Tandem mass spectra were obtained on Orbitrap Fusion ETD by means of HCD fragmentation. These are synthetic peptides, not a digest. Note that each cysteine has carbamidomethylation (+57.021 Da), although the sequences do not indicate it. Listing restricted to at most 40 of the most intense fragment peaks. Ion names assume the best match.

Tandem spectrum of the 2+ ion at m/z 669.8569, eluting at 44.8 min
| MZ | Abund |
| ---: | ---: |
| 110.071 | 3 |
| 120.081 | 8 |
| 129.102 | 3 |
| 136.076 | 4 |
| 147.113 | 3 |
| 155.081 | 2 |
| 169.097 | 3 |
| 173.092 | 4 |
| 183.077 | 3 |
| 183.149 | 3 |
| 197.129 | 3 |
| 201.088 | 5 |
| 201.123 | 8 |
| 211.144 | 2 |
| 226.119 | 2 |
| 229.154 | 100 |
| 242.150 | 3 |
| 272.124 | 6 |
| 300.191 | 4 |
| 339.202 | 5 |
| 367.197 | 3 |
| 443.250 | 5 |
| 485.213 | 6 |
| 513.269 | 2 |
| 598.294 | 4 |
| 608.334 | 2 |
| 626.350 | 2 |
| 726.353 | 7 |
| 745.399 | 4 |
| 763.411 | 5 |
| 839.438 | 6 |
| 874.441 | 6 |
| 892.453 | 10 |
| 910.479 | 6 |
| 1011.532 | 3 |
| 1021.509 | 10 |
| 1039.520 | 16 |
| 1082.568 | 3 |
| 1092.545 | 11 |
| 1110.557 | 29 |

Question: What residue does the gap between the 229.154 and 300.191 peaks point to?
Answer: Peak-to-peak difference 71.037; matches alanine (A), residue mass 71.037.

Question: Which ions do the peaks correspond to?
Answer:
229.154 y2
300.191 y3
201.088 b2
272.124 b3
513.269 b5
626.350 b6
763.411 b7
892.453 b8
1039.520 b9
1110.557 b10
211.144 y2-H2O
183.077 b2-H2O
367.197 b4-H2O
608.334 b6-H2O
745.399 b7-H2O
874.441 b8-H2O
1021.509 b9-H2O
1092.545 b10-H2O
173.092 a2
1011.532 a9
1082.568 a10
169.097 int AP
242.150 int IQ
485.213 int HEFA
110.071 imm(H)
120.081 imm(F)

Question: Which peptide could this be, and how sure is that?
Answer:
1. EAAIQLHEFAPL (99%)

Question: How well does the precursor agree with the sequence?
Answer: The theoretical value, m/z 669.8563, yields a relative error of +1.0 ppm.

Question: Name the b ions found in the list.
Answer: b2, b3, b5, b6, b7, b8, b9 and b10.

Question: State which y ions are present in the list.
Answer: y2 and y3.

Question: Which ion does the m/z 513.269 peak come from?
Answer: The peak at m/z 513.269 belongs to b5, i.e. the first 5 residues (EAAIQ), charge 1+.